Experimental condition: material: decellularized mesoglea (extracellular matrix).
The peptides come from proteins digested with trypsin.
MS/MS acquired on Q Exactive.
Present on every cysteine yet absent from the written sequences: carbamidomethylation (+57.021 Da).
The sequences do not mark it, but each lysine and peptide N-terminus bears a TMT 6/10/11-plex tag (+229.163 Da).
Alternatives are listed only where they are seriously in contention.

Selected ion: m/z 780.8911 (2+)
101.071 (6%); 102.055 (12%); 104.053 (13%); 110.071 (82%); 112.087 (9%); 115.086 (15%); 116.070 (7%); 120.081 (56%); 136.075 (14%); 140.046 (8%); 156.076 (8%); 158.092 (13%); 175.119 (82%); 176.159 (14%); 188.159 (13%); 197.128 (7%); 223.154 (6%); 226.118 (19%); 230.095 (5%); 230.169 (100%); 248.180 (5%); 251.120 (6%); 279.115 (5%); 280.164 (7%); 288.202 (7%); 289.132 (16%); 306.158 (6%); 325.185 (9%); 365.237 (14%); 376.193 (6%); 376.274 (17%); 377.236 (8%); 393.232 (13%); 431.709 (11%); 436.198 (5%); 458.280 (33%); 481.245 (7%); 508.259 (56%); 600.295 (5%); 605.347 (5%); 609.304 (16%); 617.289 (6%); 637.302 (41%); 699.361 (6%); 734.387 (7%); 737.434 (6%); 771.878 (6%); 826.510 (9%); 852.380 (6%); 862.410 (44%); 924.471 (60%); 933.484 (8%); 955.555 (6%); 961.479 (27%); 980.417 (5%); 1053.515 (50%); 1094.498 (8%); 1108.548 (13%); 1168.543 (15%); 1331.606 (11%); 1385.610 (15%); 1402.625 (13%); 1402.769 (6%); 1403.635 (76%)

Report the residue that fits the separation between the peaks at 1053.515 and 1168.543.
The residue matching the gap of 115.028 is aspartate (D), residue mass 115.027.

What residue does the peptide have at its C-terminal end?
Arginine [R].

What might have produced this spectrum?
YDEPQVFFMR
Estimated probability: 99%

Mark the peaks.
101.071 Q immonium | 102.055 E immonium | 104.053 M immonium | 112.087 R-NH3 immonium | 120.081 F immonium | 136.075 Y immonium | 158.092 y1-NH3 | 175.119 y1 | 226.118 internal PQ | 230.169 cleaved tag | 251.120 internal FM-CO | 279.115 internal FM | 289.132 y2-NH3 | 306.158 y2 | 325.185 internal PQV | 365.237 a1 | 393.232 b1 | 436.198 y3-NH3 | 508.259 b2 | 600.295 y4 | 609.304 a3 | 637.302 b3 | 699.361 y5 | 771.878 precursor-H2O²⁺ | 862.410 b5 | 924.471 y7 | 933.484 a6 | 961.479 b6 | 1053.515 y8 | 1108.548 b7 | 1168.543 y9

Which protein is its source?
Calx-beta domain-containing protein (NEMVEDRAFT_v1g107201, A7S789), residues 207 to 216.